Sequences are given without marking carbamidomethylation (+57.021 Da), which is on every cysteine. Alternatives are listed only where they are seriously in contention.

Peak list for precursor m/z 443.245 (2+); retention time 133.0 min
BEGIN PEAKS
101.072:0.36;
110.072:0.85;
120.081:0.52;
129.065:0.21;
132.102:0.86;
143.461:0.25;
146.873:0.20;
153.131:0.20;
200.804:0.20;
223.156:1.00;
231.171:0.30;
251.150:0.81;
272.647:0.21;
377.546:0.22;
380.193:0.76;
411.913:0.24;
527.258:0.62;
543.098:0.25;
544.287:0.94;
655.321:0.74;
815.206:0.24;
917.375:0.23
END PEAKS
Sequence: HIEFQVL
Confidence in the match: almost certain
Lower-ranked matches: nothing close
Modifications: none | Elemental formula: C42H64N10O11 | Theoretical neutral mass: 884.4756 Da | Matched intensity: 67% | Precursor neutral mass: 884.475 Da | Residues the ladder does not order: H1-I2
Peak assignments: 132.102 is y1+, 231.171 is y2+, 251.150 is b2+, 380.193 is b3+, 527.258 is b4+, 655.321 is b5+, 223.156 is a2+, 101.072 is immonium Q, 110.072 is immonium H, 120.081 is immonium F

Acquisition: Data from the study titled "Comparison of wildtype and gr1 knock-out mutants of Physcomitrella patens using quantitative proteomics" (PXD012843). The sample analysed here came from Physcomitrium patens. 15N metabolic labelling of protonema, mill homogenisation, SDS extraction, FASP tryptic digestion; nanoLC C18 50 cm gradient on Q Exactive Plus, positive mode, top-12 HCD data-dependent acquisition. Conditions of this sample: material: protonema; treatment: high light; time: 1 h; mixed genotypes: wild type background (plastid roGFP2 sensor line) and gr1 knockout. enzyme=trypsin. The fragmentation method was HCD.